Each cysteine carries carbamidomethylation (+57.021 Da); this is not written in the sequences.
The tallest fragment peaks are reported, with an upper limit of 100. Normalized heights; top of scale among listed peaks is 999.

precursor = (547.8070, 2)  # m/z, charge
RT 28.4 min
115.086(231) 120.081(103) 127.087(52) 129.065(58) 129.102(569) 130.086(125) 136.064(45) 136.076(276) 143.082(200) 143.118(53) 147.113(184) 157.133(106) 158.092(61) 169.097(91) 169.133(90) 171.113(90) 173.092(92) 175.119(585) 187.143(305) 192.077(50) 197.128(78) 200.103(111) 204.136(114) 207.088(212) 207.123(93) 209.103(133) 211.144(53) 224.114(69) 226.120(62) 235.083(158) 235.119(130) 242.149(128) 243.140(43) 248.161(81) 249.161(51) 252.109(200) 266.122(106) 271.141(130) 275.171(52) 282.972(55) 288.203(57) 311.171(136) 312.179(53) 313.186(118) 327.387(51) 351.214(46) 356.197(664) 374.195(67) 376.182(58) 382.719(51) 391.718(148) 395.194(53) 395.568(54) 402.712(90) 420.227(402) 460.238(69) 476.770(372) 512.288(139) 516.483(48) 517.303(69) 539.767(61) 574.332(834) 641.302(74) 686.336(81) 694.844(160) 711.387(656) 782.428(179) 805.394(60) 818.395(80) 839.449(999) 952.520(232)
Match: AAIGAHGQTIR
Chance of being right: 99%
Molecular formula: C46H79N17O14
Monoisotopic mass: 1093.5992 Da
Precursor mass error: +0.2 ppm
Intensity explained: 56%
Bonds covered: 9 of 10
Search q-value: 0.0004
Residues whose order the peaks leave open: Q8-T9
Fragment assignments: 175.119 y1, 288.203 y2, 517.303 y4, 574.332 y5, 711.387 y6, 356.197 y6²⁺, 782.428 y7, 391.718 y7²⁺, 839.449 y8, 420.227 y8²⁺, 952.520 y9, 476.770 y9²⁺, 512.288 y10²⁺, 143.082 b2, 313.186 b4, 158.092 y1-NH3, 115.086 a2, 129.065 int(GA), 143.118 int(IG-CO), 171.113 int(IG), 209.103 int(AH), 242.149 int(AIG), 266.122 int(GAH)

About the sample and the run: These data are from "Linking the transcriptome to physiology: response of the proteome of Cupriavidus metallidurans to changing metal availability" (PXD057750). The sample analysed here came from Cupriavidus metallidurans CH34. Experimental condition: medium: Tris-buffered mineral salt medium with sodium gluconate. The protein sample was treated with trypsin for digestion. How were the spectra acquired? On Orbitrap Exploris 480, using HCD.